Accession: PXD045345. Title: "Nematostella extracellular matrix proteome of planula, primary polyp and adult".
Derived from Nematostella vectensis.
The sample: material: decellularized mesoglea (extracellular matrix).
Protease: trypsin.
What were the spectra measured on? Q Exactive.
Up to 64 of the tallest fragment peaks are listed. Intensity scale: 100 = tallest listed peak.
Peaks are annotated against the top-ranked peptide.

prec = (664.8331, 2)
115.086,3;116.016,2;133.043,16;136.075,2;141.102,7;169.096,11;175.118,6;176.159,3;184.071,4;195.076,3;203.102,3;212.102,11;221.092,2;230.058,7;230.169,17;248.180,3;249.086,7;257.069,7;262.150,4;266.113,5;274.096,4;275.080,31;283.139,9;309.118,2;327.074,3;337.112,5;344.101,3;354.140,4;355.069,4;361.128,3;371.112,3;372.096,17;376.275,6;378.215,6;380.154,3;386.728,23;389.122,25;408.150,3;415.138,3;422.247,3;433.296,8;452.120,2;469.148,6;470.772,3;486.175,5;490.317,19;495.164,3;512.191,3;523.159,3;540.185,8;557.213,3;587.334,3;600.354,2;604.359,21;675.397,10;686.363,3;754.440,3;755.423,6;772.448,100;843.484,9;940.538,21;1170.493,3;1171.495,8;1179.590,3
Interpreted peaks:
* 376.28 = y1
* 433.30 = y2
* 490.32 = y3
* 604.36 = y4
* 675.40 = y5
* 772.45 = y6
* 386.73 = y6++
* 843.48 = y7
* 422.25 = y7++
* 940.54 = y8
* 470.77 = y8++
* 275.08 = b2
* 389.12 = b3
* 486.18 = b4
* 557.21 = b5
* 587.33 = y4-NH3
* 755.42 = y6-NH3
* 378.22 = y6-NH3++
* 257.07 = b2-H2O
* 371.11 = b3-H2O
* 372.10 = b3-NH3
* 469.15 = b4-NH3
* 540.19 = b5-NH3
* 133.04 = a1
* 361.13 = a3
* 141.10 = internal PA-CO
* 169.10 = internal PA
* 212.10 = internal NP
* 283.14 = internal NPA
* 230.17 = whole tag
Best match: C(cam)NNPAPANGGK(tmt) - 0.99
Formula: C51[13C]4H90N17[15N]O18S; Species: Nematostella vectensis; Precursor neutral mass: 1327.652 Da; Residues whose order the peaks leave open: C1-N2